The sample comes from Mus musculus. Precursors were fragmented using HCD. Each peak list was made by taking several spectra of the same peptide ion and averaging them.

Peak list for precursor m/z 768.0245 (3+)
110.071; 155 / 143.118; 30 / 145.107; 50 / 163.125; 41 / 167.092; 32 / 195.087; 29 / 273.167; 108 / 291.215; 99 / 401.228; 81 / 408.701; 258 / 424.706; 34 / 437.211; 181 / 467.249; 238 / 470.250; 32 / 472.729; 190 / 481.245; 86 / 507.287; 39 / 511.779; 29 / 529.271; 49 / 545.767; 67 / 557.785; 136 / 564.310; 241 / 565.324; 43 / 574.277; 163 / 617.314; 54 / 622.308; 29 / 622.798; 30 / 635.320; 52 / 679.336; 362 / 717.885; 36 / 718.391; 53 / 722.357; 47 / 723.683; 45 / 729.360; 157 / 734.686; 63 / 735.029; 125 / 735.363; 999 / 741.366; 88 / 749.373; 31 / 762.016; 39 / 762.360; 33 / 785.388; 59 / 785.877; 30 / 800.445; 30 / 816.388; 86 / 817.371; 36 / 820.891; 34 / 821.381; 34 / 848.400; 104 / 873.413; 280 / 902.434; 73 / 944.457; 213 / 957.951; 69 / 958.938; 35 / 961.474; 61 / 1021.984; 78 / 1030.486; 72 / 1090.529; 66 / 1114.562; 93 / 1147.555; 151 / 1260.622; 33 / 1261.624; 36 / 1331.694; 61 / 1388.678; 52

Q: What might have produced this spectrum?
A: (+144.10)-QQSFSGS(+79.97)LEGLAGHDGSEK(+144.10)
Certainty: 0.85
Could also be: (+144.10)-QQSFS(+79.97)GSLEGLAGHDGSEK(+144.10) [0.10]
Localization is not certain.

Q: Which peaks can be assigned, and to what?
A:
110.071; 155 [imm. H] / 143.118; 30 [n/a] / 145.107; 50 [intact tag] / 163.125; 41 [n/a] / 167.092; 32 [int(GH-CO)] / 195.087; 29 [int(GH)] / 273.167; 108 [b1] / 291.215; 99 [y1] / 401.228; 81 [b2] / 408.701; 258 [y6++] / 424.706; 34 [n/a] / 437.211; 181 [y7++] / 467.249; 238 [n/a] / 470.250; 32 [b3-H2O] / 472.729; 190 [y8++] / 481.245; 86 [n/a] / 507.287; 39 [y3] / 511.779; 29 [n/a] / 529.271; 49 [y9++] / 545.767; 67 [n/a] / 557.785; 136 [y10++] / 564.310; 241 [y4] / 565.324; 43 [n/a] / 574.277; 163 [n/a] / 617.314; 54 [b4-H2O] / 622.308; 29 [y11++] / 622.798; 30 [n/a] / 635.320; 52 [b4] / 679.336; 362 [y5] / 717.885; 36 [n/a] / 718.391; 53 [n/a] / 722.357; 47 [b5] / 723.683; 45 [n/a] / 729.360; 157 [n/a] / 734.686; 63 [n/a] / 735.029; 125 [n/a] / 735.363; 999 [precursor-H3PO4+++] / 741.366; 88 [n/a] / 749.373; 31 [n/a] / 762.016; 39 [precursor-H2O+++] / 762.360; 33 [precursor-H2O+++ isotope] / 785.388; 59 [y15-H3PO4++] / 785.877; 30 [y15-H3PO4++ isotope] / 800.445; 30 [n/a] / 816.388; 86 [y6] / 817.371; 36 [n/a] / 820.891; 34 [b15-H3PO4++] / 821.381; 34 [b15-H3PO4++ isotope] / 848.400; 104 [b7-H3PO4] / 873.413; 280 [y7] / 902.434; 73 [y17-H3PO4++] / 944.457; 213 [y8] / 957.951; 69 [n/a] / 958.938; 35 [n/a] / 961.474; 61 [b8-H3PO4] / 1021.984; 78 [n/a] / 1030.486; 72 [n/a] / 1090.529; 66 [b9-H3PO4] / 1114.562; 93 [y10] / 1147.555; 151 [b10-H3PO4] / 1260.622; 33 [b11-H3PO4] / 1261.624; 36 [b11-H3PO4 isotope] / 1331.694; 61 [n/a] / 1388.678; 52 [b13-H3PO4]

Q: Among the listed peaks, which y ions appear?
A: y1, y3, y4, y5, y6, y7, y8, y9, y10 and y11.

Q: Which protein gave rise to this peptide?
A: Pleckstrin homology domain-containing family G member 3 (Plekhg3, Q4VAC9), residues 544 to 562.

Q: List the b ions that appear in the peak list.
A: b1, b2, b4 and b5.

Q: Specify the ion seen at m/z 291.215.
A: At m/z 291.215 the ion is y1, which denotes the last residue (K), charge 1+.